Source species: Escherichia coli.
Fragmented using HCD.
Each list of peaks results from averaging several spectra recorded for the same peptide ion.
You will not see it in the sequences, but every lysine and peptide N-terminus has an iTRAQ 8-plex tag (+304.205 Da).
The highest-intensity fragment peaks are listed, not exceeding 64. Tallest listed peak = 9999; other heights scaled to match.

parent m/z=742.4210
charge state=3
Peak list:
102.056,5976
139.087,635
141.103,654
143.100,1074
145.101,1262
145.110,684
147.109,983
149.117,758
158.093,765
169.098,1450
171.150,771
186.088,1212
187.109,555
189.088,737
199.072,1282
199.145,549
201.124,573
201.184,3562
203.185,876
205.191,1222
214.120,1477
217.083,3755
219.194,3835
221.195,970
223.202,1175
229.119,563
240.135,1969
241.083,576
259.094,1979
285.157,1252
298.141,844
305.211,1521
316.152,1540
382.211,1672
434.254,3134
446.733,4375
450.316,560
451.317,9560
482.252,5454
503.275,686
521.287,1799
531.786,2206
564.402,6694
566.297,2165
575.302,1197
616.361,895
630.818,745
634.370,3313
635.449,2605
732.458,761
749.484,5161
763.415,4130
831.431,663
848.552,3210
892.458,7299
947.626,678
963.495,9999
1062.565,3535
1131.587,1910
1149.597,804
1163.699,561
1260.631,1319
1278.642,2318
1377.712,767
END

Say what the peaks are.
451.317 [y1+] | 564.402 [y2+] | 635.449 [y3+] | 749.484 [y4+] | 848.552 [y5+] | 947.626 [y6+] | 1163.699 [y8+] | 434.254 [b1+] | 521.287 [b2+] | 634.370 [b3+] | 763.415 [b4+] | 892.458 [b5+] | 963.495 [b6+] | 1062.565 [b7+] | 1149.597 [b8+] | 1278.642 [b9+] | 1377.712 [b10+] | 732.458 [y4-NH3+] | 503.275 [b2-H2O+] | 616.361 [b3-H2O+] | 1131.587 [b8-H2O+] | 1260.631 [b9-H2O+] | 158.093 [int NA-CO] | 169.098 [int VS-H2O] | 171.150 [int VV-CO] | 186.088 [int NA] | 187.109 [int VS] | 189.088 [int SE-CO] | 199.072 [int SE-H2O] | 199.145 [int VV] | 201.124 [int SI] | 214.120 [int VN] | 217.083 [int SE] | 229.119 [int EV] | 241.083 [int EE-H2O] | 259.094 [int EE] | 285.157 [int VNA] | 298.141 [int VSE-H2O] | 316.152 [int VSE] | 102.056 [imm. E] | 305.211 [cleaved tag]

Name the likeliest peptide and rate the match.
{"ESIEEAVSEVVNALK": 0.99}

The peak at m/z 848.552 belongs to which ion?
m/z: 848.552 | Ion: y5+ | Description: the last 5 residues (VNALK), charge 1+

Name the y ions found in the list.
y1, y2, y3, y4, y5, y6 and y8.